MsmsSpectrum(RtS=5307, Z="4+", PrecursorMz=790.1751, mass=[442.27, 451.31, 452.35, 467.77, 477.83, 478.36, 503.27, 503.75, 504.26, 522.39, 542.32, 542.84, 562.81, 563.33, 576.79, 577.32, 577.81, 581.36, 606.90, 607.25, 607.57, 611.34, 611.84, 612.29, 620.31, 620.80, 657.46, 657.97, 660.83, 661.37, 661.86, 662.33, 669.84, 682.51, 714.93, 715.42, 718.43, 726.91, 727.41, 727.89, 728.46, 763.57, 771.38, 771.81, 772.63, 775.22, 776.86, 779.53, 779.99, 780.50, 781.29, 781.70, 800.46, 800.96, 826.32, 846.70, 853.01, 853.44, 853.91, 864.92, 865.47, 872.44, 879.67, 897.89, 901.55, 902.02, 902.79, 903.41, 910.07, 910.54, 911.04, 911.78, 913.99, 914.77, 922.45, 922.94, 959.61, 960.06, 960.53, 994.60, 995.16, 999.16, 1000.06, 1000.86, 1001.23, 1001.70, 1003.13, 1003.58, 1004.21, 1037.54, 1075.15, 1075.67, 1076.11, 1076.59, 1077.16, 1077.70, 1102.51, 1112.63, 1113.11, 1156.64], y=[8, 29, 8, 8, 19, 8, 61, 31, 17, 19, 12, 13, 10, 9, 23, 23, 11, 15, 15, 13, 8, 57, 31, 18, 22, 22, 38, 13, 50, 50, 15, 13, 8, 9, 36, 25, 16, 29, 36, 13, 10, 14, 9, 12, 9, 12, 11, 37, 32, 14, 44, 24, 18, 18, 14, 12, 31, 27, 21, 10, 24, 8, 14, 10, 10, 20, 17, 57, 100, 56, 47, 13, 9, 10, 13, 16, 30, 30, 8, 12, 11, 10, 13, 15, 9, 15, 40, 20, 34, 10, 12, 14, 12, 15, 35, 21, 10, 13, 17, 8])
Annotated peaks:
451.31,y(1)
657.46,y(6)^2+
714.93,y(7)^2+
779.53,y(8)^2+
853.01,y(9)^2+
910.07,y(10)^2+
959.61,y(11)^2+
1003.13,y(12)^2+
1076.59,y(13)^2+
581.36,b(2)
718.43,b(3)
503.27,b(6)^2+
669.84,b(9)^2+
726.91,b(10)^2+
800.46,b(11)^2+
864.92,b(12)^2+
922.45,b(13)^2+
1037.54,b(15)^2+
452.35,y(1) M+1
Possible identities:
1. [TMTpro]-LYHSEAFSVNFEDTEEAK[TMTpro]K[TMTpro] via the M+1 peak 80%
2. [TMTpro]-LYHSEAFSVN[Deamidated]FEDTEEAK[TMTpro]K[TMTpro] 5%
A deamidated peptide is hard to tell from a heavier isotope of the unmodified one.
Neutral mass: 3156.671 Da (M+1 peak)

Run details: Organism(s): Macaca mulatta. Sample conditions: run type: fraction series; material: seminal fluid; mixed conditions: pre-THC, moderate THC, heavy THC and post-discontinuation samples plus pooled reference. Protease used: trypsin. Instrument used: Orbitrap Fusion. Fragment tolerance: 0.5 m/z.